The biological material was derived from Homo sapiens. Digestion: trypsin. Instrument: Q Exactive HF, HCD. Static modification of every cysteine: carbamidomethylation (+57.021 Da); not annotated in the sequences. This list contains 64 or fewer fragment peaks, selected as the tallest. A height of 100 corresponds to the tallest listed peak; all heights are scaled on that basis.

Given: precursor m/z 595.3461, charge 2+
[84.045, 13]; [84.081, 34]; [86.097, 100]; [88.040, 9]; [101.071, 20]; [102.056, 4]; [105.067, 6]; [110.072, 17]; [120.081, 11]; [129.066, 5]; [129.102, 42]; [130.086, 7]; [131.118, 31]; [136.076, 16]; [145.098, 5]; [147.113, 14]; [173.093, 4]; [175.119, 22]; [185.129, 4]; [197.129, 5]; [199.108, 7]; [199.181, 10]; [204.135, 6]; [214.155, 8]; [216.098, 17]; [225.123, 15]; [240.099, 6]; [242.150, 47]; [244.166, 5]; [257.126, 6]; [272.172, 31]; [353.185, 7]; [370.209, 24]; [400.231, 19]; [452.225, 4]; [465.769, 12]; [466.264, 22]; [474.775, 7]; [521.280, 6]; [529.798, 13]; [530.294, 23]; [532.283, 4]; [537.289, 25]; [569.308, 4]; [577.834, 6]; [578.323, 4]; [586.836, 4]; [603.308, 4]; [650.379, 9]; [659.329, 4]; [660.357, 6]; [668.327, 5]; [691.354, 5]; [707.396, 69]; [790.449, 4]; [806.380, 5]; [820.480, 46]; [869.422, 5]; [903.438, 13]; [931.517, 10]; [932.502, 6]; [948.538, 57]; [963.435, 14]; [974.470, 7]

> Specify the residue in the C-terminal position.
Residue: arginine (R).

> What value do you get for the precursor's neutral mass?
First m/z − 1.00728, then × 2: 1188.678 Da.

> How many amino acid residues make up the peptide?
Residues: 10.

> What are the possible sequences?
LQQLGLHQPR
Certainty: near certain, 99%

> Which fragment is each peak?
imm. Q-NH3 84.045 | imm. L/I 86.097 | imm. Q 101.071 | imm. H 110.072 | y1 175.119 | a2 214.155 | b2-NH3 225.123 | b2 242.150 | int(QQ) 257.126 | y2 272.172 | b3-NH3 353.185 | b3 370.209 | y3 400.231 | b4-NH3 466.264 | y8++ 474.775 | y9-NH3++ 530.294 | y4 537.289 | precursor-NH3++ 586.836 | y5 650.379 | y6 707.396 | y7 820.480 | y8-NH3 931.517 | y8 948.538

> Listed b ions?
b2 and b3.

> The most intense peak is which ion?
The peak at m/z 86.097 is assigned to imm. L/I, which represents the immonium ion of leucine or isoleucine.

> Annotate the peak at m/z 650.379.
m/z 650.379 is due to y5, that is, the last 5 residues (LHQPR), charge 1+.

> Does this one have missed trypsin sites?
Zero missed sites.